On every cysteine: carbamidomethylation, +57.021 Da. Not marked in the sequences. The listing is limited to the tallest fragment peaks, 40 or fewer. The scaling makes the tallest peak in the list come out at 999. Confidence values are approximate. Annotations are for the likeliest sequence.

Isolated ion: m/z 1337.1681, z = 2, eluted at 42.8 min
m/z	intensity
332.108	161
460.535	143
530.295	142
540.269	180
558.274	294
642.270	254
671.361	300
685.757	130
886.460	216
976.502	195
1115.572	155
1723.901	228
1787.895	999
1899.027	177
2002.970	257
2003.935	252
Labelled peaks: 976.502 (y8+), 1787.895 (y16+), 2002.970 (y18+ +SQ), 332.108 (b3+ +TDD), 558.274 (b5+ +LL), 671.361 (b6+ +L), 886.460 (b8+ +SQ), 540.269 (b5-H2O+)
Putative peptide: TDDLLLSQPDTGEQALEIAEM[+15.9949]LVR (60%)
Neutral mass: 2672.322 Da

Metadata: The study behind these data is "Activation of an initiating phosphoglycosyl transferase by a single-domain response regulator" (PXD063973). The sample was obtained from Myxococcus xanthus DK 1622. Proteins were subjected to digestion with trypsin. The mass spectrometer used was Orbitrap Exploris 480, with HCD as the fragmentation method.